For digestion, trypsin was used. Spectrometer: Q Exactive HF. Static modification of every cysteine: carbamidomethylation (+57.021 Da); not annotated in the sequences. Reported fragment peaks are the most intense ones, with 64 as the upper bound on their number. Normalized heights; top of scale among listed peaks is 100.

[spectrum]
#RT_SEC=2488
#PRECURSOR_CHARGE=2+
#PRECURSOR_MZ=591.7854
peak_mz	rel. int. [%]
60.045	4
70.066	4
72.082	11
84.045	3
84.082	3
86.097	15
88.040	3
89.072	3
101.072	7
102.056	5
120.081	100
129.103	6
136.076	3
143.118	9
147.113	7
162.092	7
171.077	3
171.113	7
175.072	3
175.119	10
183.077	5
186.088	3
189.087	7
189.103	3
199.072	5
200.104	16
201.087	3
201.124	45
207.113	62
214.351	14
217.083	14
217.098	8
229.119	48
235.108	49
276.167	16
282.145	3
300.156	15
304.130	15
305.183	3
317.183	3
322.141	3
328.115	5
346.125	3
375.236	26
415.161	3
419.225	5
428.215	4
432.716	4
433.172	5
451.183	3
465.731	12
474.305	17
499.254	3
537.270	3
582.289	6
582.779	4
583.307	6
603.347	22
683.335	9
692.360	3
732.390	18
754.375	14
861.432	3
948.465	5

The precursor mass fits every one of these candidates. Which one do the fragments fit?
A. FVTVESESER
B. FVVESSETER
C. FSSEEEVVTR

C
The matched b and y ions number 1 for A, 1 for B and 11 for C.

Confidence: 0.99
Ion assignments: 175.119 y1, 276.167 y2, 375.236 y3, 474.305 y4, 603.347 y5, 732.390 y6, 861.432 y7, 948.465 y8, 235.108 b2, 322.141 b3, 451.183 b4, 465.731 y8-H2O++, 217.098 b2-H2O, 304.130 b3-H2O, 433.172 b4-H2O, 207.113 a2, 582.779 parent-H2O++, 175.072 internal-SS, 189.087 internal-SE-CO, 199.072 internal-SE-H2O, 201.124 internal-VT, 217.083 internal-SE, 229.119 internal-EV, 328.115 internal-SEE-H2O, 346.125 internal-SEE, 60.045 imm(S), 72.082 imm(V), 84.045 imm(E-H2O), 102.056 imm(E), 120.081 imm(F)